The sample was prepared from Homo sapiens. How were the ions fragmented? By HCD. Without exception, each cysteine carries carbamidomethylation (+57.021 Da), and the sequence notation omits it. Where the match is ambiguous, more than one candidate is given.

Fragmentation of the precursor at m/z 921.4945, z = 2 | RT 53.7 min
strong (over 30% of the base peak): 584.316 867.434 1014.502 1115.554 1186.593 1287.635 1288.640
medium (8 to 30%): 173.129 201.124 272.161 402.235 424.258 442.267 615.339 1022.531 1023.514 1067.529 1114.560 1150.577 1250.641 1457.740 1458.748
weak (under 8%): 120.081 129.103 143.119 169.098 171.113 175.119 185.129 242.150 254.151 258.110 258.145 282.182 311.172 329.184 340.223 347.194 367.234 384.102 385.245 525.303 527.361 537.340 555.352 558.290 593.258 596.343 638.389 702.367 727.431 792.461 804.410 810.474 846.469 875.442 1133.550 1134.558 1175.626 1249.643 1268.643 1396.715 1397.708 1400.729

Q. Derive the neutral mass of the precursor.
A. With 1.00728 as the proton mass, (m/z − 1.00728) × 2 = 1840.974 Da.

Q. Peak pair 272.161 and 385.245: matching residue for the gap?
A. The gap comes to 113.084. The residue that fits is leucine or isoleucine (L/I), residue mass 113.084.

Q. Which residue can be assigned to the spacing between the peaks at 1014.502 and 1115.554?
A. The observed gap, 101.052, agrees with the residue mass of threonine (T), 101.048.

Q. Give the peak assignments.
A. 867.434 (y9), 1115.554 (y11), 584.316 (y6), 1288.640 (y13+i), 1287.635 (y13), 1014.502 (y10), 1186.593 (y12), 272.161 (b3), 424.258 (b5-H2O), 1458.748 (y15+i), 1457.740 (y15), 201.124 (b2), 442.267 (b5), 173.129 (a2), 1400.729 (y14), 254.151 (b3-H2O), 537.340 (b6-H2O), 175.119 (y1), 638.389 (b7-H2O), 367.234 (b4-H2O), 810.474 (b9-H2O), 185.129 (internal LA), 242.150 (internal ALG), 385.245 (b4), 120.081 (imm F), 555.352 (b6), 143.119 (internal LG-CO), 727.431 (b8), 171.113 (internal LG)

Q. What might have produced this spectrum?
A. SLALGLTATFPGEPGASPR
Reliability: 99%

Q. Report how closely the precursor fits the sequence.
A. m/z calculated: 921.4914. Resulting error: +3.3 ppm.

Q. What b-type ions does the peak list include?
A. b2, b3, b4, b5, b6 and b8.